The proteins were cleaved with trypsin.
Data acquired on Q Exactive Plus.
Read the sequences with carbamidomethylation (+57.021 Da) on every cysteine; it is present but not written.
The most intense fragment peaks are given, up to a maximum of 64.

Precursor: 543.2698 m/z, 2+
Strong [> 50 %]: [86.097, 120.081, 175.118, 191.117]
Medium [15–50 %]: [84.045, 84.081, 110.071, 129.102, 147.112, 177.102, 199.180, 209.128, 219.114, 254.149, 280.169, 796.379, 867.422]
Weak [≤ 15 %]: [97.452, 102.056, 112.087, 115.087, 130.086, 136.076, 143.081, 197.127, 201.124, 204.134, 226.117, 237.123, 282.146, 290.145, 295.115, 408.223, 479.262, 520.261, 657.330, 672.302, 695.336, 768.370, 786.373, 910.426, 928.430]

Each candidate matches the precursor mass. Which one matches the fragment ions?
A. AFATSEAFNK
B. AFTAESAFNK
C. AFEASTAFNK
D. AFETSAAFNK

A, i.e. AFATSEAFNK. b and y ions matched in the spectrum: 8 for A, 6 for B, 5 for C and 5 for D.

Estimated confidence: highly likely, 90%
Fragment matches: y1 = 147.112; y3 = 408.223; y4 = 479.262; y6 = 695.336; y7 = 796.379; y8 = 867.422; b2 = 219.114; b3 = 290.145; y1-18 = 129.102; y1-17 = 130.086; a2 = 191.117; imm E-18 = 84.045; imm K-17 = 84.081; imm E = 102.056; imm F = 120.081